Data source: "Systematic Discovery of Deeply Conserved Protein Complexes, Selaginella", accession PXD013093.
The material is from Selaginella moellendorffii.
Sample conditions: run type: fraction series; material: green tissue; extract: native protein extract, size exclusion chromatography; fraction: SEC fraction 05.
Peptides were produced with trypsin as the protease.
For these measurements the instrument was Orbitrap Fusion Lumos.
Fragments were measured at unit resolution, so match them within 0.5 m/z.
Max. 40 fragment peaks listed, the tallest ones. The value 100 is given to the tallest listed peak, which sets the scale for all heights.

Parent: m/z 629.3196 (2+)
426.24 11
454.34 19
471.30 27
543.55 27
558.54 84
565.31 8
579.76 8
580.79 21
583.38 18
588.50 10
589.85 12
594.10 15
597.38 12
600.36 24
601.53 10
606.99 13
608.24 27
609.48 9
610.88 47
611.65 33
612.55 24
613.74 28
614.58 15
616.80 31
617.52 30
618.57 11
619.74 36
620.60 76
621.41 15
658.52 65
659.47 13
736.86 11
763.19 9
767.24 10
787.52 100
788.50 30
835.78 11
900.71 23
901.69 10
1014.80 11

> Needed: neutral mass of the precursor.
The neutral mass is 1256.625 Da, from (m/z − 1.00728) × 2.

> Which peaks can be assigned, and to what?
[(787.52, "y7"), (620.60, "precursor-H2O++"), (658.52, "y6"), (788.50, "y7 isotope"), (471.30, "b5"), (600.36, "b6"), (900.71, "y8"), (454.34, "b5-NH3"), (583.38, "b6-NH3"), (594.10, "y11++"), (659.47, "y6 isotope"), (1014.80, "y9"), (901.69, "y8 isotope"), (601.53, "b6 isotope")]

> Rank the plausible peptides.
ATANIEPEDVAK
Confidence: very high, 99%

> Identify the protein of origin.
Glycine cleavage system P protein (SELMODRAFT_153563, D8S913), residues 802 to 813 (not unique: other genes encoding it, 1).